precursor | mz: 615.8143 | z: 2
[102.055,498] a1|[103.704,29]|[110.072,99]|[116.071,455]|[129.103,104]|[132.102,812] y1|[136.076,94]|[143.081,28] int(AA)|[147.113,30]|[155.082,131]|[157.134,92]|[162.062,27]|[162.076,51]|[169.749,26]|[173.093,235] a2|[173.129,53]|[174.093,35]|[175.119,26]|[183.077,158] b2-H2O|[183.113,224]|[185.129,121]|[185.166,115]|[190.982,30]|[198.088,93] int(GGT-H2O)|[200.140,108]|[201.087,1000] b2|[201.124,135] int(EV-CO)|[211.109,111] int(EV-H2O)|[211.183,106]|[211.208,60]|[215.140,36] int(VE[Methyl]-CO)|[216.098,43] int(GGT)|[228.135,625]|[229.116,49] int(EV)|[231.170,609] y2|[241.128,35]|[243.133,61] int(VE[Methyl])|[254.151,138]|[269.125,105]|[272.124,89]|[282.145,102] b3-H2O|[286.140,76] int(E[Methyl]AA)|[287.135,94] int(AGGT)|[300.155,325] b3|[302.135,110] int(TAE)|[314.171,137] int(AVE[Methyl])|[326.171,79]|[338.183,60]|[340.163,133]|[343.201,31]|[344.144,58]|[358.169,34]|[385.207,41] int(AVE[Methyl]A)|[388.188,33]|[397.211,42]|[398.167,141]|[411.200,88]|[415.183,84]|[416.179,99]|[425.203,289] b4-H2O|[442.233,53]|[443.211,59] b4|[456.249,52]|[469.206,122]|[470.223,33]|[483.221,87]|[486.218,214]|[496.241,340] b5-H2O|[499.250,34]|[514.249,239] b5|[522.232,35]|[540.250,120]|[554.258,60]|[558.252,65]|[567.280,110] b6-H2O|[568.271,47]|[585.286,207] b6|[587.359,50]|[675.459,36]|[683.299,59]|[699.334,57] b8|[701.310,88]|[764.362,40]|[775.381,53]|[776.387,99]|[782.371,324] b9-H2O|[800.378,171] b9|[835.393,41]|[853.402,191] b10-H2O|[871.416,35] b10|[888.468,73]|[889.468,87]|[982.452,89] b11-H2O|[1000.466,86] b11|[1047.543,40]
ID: EAVE[Methyl]AAGGTAEVI - 0.90
Chemical formula: C52H87N13O21; Monoisotopic mass: 1229.6139 Da; Residues the ladder does not order: E1-A2

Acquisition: Sample source (organism): Bacillus subtilis subsp. subtilis str. 168. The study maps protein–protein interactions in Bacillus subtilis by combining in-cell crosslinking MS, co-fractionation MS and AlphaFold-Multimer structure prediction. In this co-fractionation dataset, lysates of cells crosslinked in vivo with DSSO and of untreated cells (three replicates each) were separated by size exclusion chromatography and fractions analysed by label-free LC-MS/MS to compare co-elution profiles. Sample conditions: strain: 168. The proteins underwent trypsin digestion. Source instrument: Q Exactive.